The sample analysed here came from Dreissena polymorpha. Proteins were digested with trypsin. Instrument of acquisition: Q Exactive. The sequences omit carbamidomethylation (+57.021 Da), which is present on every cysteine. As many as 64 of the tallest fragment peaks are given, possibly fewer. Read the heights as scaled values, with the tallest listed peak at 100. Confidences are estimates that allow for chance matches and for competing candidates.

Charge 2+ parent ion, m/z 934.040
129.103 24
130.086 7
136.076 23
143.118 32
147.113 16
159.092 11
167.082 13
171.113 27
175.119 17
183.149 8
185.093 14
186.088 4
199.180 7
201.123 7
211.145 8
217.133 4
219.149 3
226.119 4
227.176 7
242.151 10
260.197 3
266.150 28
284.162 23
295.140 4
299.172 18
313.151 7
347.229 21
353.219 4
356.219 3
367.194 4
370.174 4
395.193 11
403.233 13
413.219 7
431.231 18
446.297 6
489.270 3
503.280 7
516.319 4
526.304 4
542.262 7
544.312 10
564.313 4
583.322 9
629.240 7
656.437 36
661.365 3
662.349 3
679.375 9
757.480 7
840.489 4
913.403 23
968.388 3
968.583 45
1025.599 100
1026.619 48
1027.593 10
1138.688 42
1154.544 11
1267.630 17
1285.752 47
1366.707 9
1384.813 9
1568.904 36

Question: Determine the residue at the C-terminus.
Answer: That is lysine (K).

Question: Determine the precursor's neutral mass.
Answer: Computed: 1866.065 Da. Method: (m/z − 1.00728) × 2.

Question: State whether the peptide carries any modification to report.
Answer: No, there is none to report.

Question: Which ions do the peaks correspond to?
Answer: 1025.599: y10+, 1285.752: y12+, 968.583: y9+, 1138.688: y11+, 656.437: y6+, 1568.904: y15+, 143.118: a2+, 266.150: internal PSV-H2O, 171.113: b2+, 129.103: y1-H2O+, 284.162: internal PSV, 347.229: y3+, 431.231: internal PSVF, 299.172: b3+, 147.113: y1+, 185.093: internal PS, 167.082: internal PS-H2O, 242.151: internal LQ, 544.312: internal PSVFL, 1384.813: y13+, 183.149: internal PL-CO, 211.145: internal PL, 313.151: internal QPS, 130.086: y1-NH3+, 757.480: y7+, 201.123: internal SI, 446.297: y4+, 226.119: internal QP, 370.174: internal GPNT, 295.140: internal QPS-H2O, 564.313: b6-H2O+, 260.197: y2+

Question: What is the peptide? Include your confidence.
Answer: GLQPSVFLGPNTPLVSIK
Estimated confidence: confident, 99%
Could also be: n/a